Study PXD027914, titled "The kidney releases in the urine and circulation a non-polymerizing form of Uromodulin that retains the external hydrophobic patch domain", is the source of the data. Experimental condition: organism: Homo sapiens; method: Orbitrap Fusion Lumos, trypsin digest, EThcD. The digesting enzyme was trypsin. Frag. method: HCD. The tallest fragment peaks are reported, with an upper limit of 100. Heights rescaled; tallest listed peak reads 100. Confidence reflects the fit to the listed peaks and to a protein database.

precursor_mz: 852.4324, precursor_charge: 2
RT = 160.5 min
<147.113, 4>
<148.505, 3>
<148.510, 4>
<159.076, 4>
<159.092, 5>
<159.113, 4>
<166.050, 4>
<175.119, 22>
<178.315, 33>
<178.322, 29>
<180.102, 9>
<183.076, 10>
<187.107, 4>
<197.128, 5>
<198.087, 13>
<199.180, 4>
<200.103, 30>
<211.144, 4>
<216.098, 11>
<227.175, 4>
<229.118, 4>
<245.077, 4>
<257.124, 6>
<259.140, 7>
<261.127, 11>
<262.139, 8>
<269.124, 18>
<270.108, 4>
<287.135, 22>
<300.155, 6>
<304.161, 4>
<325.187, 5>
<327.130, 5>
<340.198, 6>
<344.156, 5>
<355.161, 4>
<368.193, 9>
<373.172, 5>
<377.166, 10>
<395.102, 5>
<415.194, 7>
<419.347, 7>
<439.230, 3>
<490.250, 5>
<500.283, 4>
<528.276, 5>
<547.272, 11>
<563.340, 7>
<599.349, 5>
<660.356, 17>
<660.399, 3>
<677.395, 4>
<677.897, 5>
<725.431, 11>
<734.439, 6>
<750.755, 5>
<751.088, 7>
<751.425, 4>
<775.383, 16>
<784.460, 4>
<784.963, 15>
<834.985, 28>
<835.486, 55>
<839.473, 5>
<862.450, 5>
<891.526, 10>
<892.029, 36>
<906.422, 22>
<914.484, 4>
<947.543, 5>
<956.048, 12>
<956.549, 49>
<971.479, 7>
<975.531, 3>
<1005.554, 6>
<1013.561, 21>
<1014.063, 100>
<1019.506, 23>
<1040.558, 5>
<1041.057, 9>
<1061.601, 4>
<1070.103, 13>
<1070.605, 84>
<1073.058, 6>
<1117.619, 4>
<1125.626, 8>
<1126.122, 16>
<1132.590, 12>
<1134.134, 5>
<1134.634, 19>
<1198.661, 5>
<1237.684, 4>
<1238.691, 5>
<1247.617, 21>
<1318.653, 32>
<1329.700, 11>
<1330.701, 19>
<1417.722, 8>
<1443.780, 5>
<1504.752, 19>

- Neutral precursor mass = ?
  Neutral mass = 2 × (m/z − 1.00728) = 1702.850 Da.

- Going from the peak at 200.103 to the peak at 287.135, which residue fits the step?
  The observed gap, 87.032, agrees with the residue mass of serine (S), 87.032.

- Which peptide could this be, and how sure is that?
  AQSVADLLMDLGIDDK (confidence 0.99)

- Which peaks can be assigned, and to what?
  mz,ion
147.113,y1
262.139,y2
377.166,y3
490.250,y4
547.272,y5
660.356,y6
775.383,y7
906.422,y8
1019.506,y9
1132.590,y10
1247.617,y11
1318.653,y12
1417.722,y13
1504.752,y14
200.103,b2
287.135,b3
183.076,b2-NH3
269.124,b3-H2O
270.108,b3-NH3
368.193,b4-H2O
439.230,b5-H2O
259.140,a3
300.155,ADL internal
373.172,SVAD internal

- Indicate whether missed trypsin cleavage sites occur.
  Missed cleavages: none.

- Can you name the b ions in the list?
  b2 and b3.

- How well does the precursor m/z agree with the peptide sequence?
  Theory gives m/z 852.4297; the error is then +3.2 ppm.

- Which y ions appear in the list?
  y1, y2, y3, y4, y5, y6, y7, y8, y9, y10, y11, y12, y13 and y14.